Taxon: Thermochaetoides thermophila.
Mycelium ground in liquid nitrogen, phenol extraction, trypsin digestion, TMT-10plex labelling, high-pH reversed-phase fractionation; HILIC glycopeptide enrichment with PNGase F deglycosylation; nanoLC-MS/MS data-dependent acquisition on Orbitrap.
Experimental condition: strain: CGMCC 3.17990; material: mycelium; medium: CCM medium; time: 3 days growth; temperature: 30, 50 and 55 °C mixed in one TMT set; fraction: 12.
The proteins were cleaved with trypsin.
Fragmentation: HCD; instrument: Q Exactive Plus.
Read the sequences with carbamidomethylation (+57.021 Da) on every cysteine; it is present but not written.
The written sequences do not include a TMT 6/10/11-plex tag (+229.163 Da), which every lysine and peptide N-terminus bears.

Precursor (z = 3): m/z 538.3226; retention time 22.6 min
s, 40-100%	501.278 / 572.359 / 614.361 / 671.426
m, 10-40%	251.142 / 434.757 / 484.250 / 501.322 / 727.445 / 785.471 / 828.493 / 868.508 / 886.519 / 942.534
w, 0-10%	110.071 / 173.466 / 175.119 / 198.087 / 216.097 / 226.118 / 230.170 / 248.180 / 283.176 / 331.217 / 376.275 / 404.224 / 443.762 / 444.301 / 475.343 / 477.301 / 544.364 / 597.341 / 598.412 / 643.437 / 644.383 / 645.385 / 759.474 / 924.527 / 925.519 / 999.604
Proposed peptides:
* TIGAVNTIIPQTR	secure
Mods: only the fixed ones; Molecular formula: C68[13C]4H126N19[15N]O21; Share of listed intensity explained: 85%; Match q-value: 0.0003; Species: Chaetomium thermophilum; Residues whose order the peaks leave open: Q11-T12
What each peak is:
175.12	y1
198.09	internal NT-H2O
216.10	internal NT
226.12	internal PQ
230.17	tag ion
251.14	y4++
331.22	b1
404.22	y3
444.30	b2
484.25	y4-NH3
501.28	y4
501.32	b3
544.36	a4
572.36	b4
614.36	y5
643.44	a5
671.43	b5
727.45	y6
785.47	b6
828.49	y7
868.51	b7-H2O
886.52	b7
924.53	y8-H2O
942.53	y8
999.60	b8